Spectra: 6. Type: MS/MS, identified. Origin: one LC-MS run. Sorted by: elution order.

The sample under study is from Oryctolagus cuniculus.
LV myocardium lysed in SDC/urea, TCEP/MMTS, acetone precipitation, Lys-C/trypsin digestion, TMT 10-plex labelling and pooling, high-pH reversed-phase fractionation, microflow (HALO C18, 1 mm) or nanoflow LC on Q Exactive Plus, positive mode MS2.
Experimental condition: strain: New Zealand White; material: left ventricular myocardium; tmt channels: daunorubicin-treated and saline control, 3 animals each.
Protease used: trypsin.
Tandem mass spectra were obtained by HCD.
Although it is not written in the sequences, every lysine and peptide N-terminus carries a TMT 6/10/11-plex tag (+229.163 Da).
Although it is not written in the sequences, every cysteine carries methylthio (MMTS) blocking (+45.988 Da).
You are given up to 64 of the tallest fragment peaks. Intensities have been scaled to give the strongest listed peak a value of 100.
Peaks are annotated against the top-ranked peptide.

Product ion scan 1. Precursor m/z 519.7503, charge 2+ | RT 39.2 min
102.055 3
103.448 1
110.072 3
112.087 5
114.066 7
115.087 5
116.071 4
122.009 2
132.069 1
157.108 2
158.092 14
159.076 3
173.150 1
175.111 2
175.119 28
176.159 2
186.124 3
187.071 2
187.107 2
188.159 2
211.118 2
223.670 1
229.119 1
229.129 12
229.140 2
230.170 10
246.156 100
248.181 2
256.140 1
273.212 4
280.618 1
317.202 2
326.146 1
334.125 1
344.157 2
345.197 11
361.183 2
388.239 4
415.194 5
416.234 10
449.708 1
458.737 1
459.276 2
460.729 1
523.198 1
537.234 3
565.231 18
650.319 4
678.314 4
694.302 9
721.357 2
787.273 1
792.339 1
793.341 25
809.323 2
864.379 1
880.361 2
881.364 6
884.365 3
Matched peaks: imm R-NH3 at 112.09; y1-H2O at 157.11; y1-NH3 at 158.09; int N(+0.98)A-CO at 159.08; y1 at 175.12; int N(+0.98)A at 187.07; int LN(+0.98) at 229.12; y2-NH3 at 229.13; cleaved tag at 230.17; y2 at 246.16; a1 at 317.20; int ACL at 334.13; y3-NH3 at 344.16; b1 at 345.20; y3 at 361.18; a2 at 388.24; b2 at 416.23; a3 at 537.23; b3 at 565.23; a4 at 650.32; b4 at 678.31; y6 at 694.30; b5 at 793.34; b6 at 864.38
Rank 1: DACLN(+0.98)AR
Reliability: confident
Backbone bonds with an ion: 6 of 6

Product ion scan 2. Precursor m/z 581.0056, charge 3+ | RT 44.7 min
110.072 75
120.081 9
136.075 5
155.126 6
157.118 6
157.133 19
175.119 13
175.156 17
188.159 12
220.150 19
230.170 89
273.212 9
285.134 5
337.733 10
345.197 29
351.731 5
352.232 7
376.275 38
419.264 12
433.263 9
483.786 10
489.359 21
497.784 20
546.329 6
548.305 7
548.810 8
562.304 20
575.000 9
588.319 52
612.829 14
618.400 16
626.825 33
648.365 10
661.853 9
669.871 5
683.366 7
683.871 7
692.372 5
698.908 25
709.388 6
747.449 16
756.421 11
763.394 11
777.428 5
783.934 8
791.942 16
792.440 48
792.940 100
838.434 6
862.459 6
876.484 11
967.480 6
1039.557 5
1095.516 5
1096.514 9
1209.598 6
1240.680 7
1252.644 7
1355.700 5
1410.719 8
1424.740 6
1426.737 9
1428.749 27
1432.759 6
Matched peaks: imm Y at 136.08; cleaved tag at 230.17; b1 at 345.20; b2²⁺ at 351.73; y1 at 376.28; b3²⁺ at 433.26; y2 at 489.36; b4²⁺ at 497.78; b5²⁺ at 562.30; parent-H2O³⁺ at 575.00; y3 at 618.40; b6²⁺ at 626.83; b7²⁺ at 683.37; b7²⁺ isotope at 683.87; y7²⁺ at 698.91; y4 at 747.45; y5 at 876.48; y6 at 1039.56; b6 at 1252.64
Rank 1: DKYEEEIK
Reliability: confident
Backbone bonds with an ion: 7 of 7

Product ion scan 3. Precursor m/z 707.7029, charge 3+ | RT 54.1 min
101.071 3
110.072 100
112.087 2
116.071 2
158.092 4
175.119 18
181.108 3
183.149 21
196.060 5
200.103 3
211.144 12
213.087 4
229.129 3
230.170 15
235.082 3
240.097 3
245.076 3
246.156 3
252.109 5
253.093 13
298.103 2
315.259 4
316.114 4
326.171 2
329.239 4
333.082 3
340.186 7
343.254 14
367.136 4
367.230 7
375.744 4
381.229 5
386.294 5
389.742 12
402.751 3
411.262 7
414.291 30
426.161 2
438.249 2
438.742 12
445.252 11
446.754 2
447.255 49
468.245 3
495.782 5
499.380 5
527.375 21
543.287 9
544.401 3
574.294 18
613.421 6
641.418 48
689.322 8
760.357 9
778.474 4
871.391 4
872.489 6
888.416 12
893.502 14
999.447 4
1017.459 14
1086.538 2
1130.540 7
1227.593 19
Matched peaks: imm Q at 101.07; imm H at 110.07; imm R-NH3 at 112.09; y1-NH3 at 158.09; y1 at 175.12; int PL-CO at 183.15; int QA at 200.10; int PL at 211.14; int DP at 213.09; y2-NH3 at 229.13; cleaved tag at 230.17; int DE at 245.08; y2 at 246.16; int NH at 252.11; int HD at 253.09; int ADE-H2O at 298.10; a1 at 315.26; int ADE at 316.11; int DPL at 326.17; int PLE at 340.19; b1 at 343.25; int NHD at 367.14; b5-NH3²⁺ at 381.23; a2 at 386.29; b5²⁺ at 389.74; b2 at 414.29; b6-H2O²⁺ at 438.25; b6-NH3²⁺ at 438.74; y4 at 445.25; b6²⁺ at 447.26; int PLEQ at 468.25; b7²⁺ at 495.78; a3 at 499.38; b3 at 527.38; y5 at 574.29; a4 at 613.42; b4 at 641.42; y6 at 689.32; y7 at 760.36; b5 at 778.47; y8-NH3 at 871.39; y8 at 888.42; b6 at 893.50; y9-H2O at 999.45; y9 at 1017.46; y10 at 1130.54; y11 at 1227.59
Rank 1: LAINHDPLEQADEAQAR isolated at M+1
Reliability: confident
Backbone bonds with an ion: 15 of 16

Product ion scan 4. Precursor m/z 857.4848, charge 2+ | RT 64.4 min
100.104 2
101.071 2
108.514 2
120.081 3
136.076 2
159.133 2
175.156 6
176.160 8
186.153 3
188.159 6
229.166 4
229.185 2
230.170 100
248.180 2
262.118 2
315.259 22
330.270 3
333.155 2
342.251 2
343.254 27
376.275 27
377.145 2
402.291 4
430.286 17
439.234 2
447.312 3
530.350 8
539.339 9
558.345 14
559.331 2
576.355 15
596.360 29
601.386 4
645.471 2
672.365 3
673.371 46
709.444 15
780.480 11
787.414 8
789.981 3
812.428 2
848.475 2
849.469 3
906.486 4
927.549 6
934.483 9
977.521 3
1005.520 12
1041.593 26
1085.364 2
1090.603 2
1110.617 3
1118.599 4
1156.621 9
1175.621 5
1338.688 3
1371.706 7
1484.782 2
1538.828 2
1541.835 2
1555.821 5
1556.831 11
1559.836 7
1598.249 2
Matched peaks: imm Q at 101.07; imm F at 120.08; imm Y at 136.08; cleaved tag at 230.17; int NF at 262.12; a1 at 315.26; int NFA at 333.16; b1 at 343.25; y1 at 376.28; int N(+0.98)NF at 377.15; a2 at 402.29; b2 at 430.29; a3 at 530.35; y2 at 539.34; b3 at 558.35; y3 at 596.36; b4 at 673.37; y4 at 709.44; y5 at 780.48; b5 at 787.41; parent-H2O²⁺ at 848.48; a6 at 906.49; y6 at 927.55; b6 at 934.48; a7 at 977.52; b7 at 1005.52; y7 at 1041.59; a8 at 1090.60; b8 at 1118.60; y8 at 1156.62; b9 at 1175.62; b10 at 1338.69; y10 at 1371.71
Rank 1: LSQN(+0.98)NFALGYK
Reliability: confident
Backbone bonds with an ion: 10 of 10

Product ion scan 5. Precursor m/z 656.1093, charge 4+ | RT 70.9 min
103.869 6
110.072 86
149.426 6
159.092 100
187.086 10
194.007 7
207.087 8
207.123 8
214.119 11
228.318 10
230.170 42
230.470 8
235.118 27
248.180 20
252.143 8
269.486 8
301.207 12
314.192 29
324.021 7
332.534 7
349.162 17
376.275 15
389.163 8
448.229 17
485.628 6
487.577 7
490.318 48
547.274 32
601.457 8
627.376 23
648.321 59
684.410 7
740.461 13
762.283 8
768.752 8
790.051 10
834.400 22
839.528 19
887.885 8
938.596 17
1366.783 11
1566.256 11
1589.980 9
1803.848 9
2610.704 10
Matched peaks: imm H at 110.07; imm W at 159.09; int PH-CO at 207.12; int NV at 214.12; cleaved tag at 230.17; int PH at 235.12; b1 at 301.21; y3²⁺ at 314.19; int PHN at 349.16; y1 at 376.28; int PHNV at 448.23; y2 at 490.32; b3 at 547.27; y3 at 627.38; b4 at 648.32; y4 at 740.46; b5 at 834.40; y5 at 839.53; y6 at 938.60
Rank 1: AMDTWLTADPHNVVVLHNK isolated at M+2
Reliability: probable
Next best: AMDTWLTADPHN(+0.98)VVVLHNK isolated at M+1, unlikely
The extra dalton could be deamidation or an isotope peak.
Backbone bonds with an ion: 10 of 18

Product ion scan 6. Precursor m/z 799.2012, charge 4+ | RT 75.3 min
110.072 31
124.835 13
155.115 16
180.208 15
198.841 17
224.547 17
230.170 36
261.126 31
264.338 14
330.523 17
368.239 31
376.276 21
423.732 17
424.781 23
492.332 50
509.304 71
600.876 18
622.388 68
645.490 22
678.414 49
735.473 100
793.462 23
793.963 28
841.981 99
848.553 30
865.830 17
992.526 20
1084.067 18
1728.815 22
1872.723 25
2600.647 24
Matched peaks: imm H at 110.07; cleaved tag at 230.17; int IM(+15.99) at 261.13; b5²⁺ at 368.24; y1 at 376.28; b6²⁺ at 424.78; y6²⁺ at 492.33; b3 at 509.30; b4 at 622.39; y10²⁺ at 678.41; b5 at 735.47; y12²⁺ at 793.46; y12²⁺ isotope at 793.96; y13²⁺ at 841.98; b6 at 848.55; y16²⁺ at 992.53
Rank 1: HAAILIM(+15.99)LTDGEPTEGVTDRPQILK isolated at M+1
Reliability: probable
Backbone bonds with an ion: 10 of 24